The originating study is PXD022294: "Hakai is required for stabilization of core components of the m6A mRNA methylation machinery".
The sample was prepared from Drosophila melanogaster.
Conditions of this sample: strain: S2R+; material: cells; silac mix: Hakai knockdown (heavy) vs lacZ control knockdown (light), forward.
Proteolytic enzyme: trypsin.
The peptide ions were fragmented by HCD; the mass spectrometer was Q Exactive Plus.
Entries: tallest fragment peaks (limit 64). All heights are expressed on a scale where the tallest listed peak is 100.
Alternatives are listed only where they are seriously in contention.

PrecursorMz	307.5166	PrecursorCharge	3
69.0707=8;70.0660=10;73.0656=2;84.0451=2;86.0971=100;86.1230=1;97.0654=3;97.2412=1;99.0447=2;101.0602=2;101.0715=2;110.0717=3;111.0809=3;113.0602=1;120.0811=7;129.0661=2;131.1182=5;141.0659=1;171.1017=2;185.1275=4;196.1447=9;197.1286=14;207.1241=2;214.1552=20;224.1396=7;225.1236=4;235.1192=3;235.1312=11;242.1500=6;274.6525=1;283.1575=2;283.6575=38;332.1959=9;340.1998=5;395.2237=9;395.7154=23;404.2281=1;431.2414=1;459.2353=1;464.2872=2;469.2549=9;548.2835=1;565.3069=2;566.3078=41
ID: IQLPHFR(+10)
Confidence: 0.99
Explained intensity: 80%
Cleavages seen: 6 of 6
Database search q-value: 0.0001
Protein match: LD05247p (Dmel\CG8839, Q7K2E1)
Observed mass: 919.528 Da
Stretches of unproven order: none
What each peak is:
imm(P): 70.0660
imm(Q-NH3): 84.0451
imm(L/I): 86.0971
imm(Q): 101.0715
imm(H): 110.0717
imm(F): 120.0811
y1: 185.1275
PH-CO internal: 207.1241
a2: 214.1552
b2-H2O: 224.1396
b2-NH3: 225.1236
PH internal: 235.1192
y3++: 235.1312
b2: 242.1500
y4++: 283.6575
y2: 332.1959
y5++: 340.1998
y6-NH3++: 395.7154
y6++: 404.2281
y3: 469.2549
y4: 566.3078